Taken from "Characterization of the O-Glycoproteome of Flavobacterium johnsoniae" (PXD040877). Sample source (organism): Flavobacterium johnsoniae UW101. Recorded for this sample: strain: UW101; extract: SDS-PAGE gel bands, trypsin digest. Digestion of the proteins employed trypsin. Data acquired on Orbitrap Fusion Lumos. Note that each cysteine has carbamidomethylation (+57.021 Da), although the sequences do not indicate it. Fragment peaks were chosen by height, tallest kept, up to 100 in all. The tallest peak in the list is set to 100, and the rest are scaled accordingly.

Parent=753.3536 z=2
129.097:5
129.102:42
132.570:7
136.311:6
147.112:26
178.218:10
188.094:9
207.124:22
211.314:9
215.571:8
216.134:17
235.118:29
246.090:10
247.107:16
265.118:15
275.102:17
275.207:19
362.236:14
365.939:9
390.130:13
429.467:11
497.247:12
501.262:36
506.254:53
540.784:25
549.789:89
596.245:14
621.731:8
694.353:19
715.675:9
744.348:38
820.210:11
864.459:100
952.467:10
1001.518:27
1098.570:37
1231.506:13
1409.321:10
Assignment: EYDPHGICTASKK, 0.99
PTMs: only the fixed ones
Calculated mass: 1504.6980 Da
Precursor mass error: -3.6 ppm
Matched intensity: 73%
Cleavages seen: 7 of 12
Source protein: Uncharacterized protein (Fjoh_0504, A5FMM2)
Taxon: Flavobacterium johnsoniae
Measured neutral mass: 1504.693 Da
Order not fixed by the main ion series: E1-D3, G6-I7, C8-A10
Fragment matches:
- y1-H2O, 129.102
- y1, 147.112
- int. PH-CO, 207.124
- int. SK, 216.134
- int. PH, 235.118
- a2, 265.118
- b2-H2O, 275.102
- y2, 275.207
- y3, 362.236
- b3-H2O, 390.130
- y9²⁺, 501.262
- y10-H2O²⁺, 540.784
- y10²⁺, 549.789
- y6, 694.353
- prec-H2O²⁺, 744.348
- y8, 864.459
- y9, 1001.518
- y10, 1098.570
- b11, 1231.506